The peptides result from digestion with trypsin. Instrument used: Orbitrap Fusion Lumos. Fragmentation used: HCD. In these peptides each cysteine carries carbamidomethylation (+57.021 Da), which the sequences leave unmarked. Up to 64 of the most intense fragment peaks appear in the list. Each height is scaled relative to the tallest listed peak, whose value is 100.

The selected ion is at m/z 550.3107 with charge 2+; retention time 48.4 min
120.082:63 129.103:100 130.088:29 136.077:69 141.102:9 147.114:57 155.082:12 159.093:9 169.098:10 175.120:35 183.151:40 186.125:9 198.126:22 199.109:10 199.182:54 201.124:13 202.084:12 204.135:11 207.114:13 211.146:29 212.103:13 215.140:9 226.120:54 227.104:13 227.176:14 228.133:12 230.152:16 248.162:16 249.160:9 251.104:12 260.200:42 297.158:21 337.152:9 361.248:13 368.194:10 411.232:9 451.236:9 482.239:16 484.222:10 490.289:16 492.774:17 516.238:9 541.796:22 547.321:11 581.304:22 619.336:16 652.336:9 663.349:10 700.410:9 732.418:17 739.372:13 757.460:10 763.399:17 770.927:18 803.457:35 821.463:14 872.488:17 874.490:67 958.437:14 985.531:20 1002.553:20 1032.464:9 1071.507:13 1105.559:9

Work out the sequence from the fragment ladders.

Precursor (2+) at m/z 550.3107: neutral mass 1098.607 Da.

From the C-terminus, the y series, with water plus one proton (19.018) as its origin:
y1 147.114: +128.096 = K
y2 248.162: +101.048 = T
y3 361.248: +113.086 = L/I
y4 490.289: +129.041 = E
y5 619.336: +129.047 = E
y6 732.418: +113.082 = L/I
y7 803.457: +71.039 = A
y8 874.490: +71.033 = A
y9 1002.553: +128.063 = Q
Gap from the last y ion to MH+: 97.06 = P

Beginning at a proton (1.007), read the b ions from the N-terminus:
b2 226.120: +225.113 = maybe P + Q; order not shown
b3 297.158: +71.038 = A
b4 368.194: +71.036 = A
b ion 739.372: +371.178 = a gap of unknown composition
Difference between MH+ less water and the last b ion: 342.23 = a gap of unknown composition

Record: peptide PQAALEELTK, matched; mass 1098.592 Da, calculated. Note that the steps do not separate L from I.

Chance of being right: 0.99
Annotated peaks: y1-18 129.103, y1-17 130.088, y1 147.114, a2 198.126, b2 226.120, y2-18 230.152, y2 248.162, b3 297.158, y3 361.248, b4 368.194, y4 490.289, y9-18^2 492.774, precursor-17^2 541.796, y5 619.336, y6 732.418, b7 739.372, y7 803.457, y8 874.490, y9-17 985.531, y9 1002.553